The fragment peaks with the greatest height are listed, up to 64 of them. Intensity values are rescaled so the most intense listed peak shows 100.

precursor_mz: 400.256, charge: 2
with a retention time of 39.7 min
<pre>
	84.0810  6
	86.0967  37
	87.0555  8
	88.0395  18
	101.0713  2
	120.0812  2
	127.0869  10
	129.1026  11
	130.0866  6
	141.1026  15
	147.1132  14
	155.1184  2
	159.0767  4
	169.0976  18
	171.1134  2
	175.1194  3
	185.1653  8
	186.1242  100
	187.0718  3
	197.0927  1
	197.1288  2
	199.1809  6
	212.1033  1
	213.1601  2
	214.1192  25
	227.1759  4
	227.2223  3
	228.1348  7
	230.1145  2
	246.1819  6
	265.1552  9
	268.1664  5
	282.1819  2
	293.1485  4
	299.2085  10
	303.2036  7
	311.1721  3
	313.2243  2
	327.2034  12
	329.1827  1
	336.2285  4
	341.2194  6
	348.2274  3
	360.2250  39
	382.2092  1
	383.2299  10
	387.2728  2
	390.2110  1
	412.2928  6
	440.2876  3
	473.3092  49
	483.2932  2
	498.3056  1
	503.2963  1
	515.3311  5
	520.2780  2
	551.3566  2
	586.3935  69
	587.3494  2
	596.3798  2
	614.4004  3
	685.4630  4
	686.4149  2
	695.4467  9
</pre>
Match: NVILGGVK
Confidence in the match: 0.99
Lower-ranked matches: none close
PTMs: none
Elemental formula: C36H66N10O10
Calculated mass: 798.4963 Da
Cleavages seen: 7 of 7
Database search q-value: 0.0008
Observed mass: 798.497 Da
Order taken from the database: none
Interpreted peaks:
186.1242 a2
586.3935 y6
473.3092 y5
360.2250 y4
86.0967 L/I immonium
214.1192 b2
147.1132 y1
327.2034 b3
129.1026 y1-18
299.2085 a3
185.1653 internal VI-28
87.0555 a1
228.1348 internal LGG
303.2036 y3
199.1809 internal IL-28
341.2194 internal ILGG
84.0810 K-17 immonium
412.2928 a4
130.0866 y1-17
246.1819 y2
227.1759 internal IL
685.4630 y7
440.2876 b4
213.1601 internal VI
171.1134 internal LG
197.0927 b2-17

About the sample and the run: The sample derives from Danio rerio. The study asks how the germline-specific cap-binding protein eIF4E1b stores and represses maternal mRNAs in zebrafish. Interaction partners were identified by anti-GFP immunoprecipitation with mass spectrometry from oocytes and embryos expressing GFP-tagged eIF4E1b or eIF4E1c, with wild-type lysates as bead controls. TMT proteomics of embryo stages and proteomics of mutant gonads were also performed. The peptides result from digestion with trypsin. Tandem mass spectra were obtained by HCD.